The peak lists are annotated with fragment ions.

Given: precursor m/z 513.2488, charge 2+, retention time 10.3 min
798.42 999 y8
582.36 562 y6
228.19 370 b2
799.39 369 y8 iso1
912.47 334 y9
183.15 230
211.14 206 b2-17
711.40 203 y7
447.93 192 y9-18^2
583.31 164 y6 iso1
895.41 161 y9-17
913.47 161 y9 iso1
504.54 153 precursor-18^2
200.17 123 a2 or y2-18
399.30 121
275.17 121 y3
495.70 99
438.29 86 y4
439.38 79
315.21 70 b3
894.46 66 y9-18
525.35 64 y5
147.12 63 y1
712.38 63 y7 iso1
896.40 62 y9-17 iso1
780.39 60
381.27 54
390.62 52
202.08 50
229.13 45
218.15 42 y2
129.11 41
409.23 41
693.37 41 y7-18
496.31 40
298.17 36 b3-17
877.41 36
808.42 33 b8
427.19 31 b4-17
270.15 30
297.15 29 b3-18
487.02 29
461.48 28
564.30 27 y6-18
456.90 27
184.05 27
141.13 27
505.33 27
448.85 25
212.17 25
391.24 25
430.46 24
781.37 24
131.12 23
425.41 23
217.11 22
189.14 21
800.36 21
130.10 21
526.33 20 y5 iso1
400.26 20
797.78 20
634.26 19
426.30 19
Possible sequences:
#1 LNSEGSYGAK (confidence 99%)
Modifications: none
Precursor error: +0.5 ppm
Cleavages seen: 9 of 9
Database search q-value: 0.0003
From protein: Meso-diaminopimelate D-dehydrogenase (Ccel_2533, B8I696)
Location: 297-306
Residues the ladder does not order: none

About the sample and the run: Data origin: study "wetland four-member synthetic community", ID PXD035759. Conditions of this sample: organism: Ruminiclostridium cellulolyticum + Desulfovibrio vulgaris + Methanospirillum hungatei + Methanosaeta concilii; strain: H10 + Hildenborough + JF-1 + GP6; material: cells (quad-culture cell pellet); medium: modified VM medium with 10 g/L cellulose. Proteolytic enzyme: trypsin. Fragmentation by HCD; spectra measured on LTQ Orbitrap Elite. MS2 resolution: low (0.5 m/z tolerance).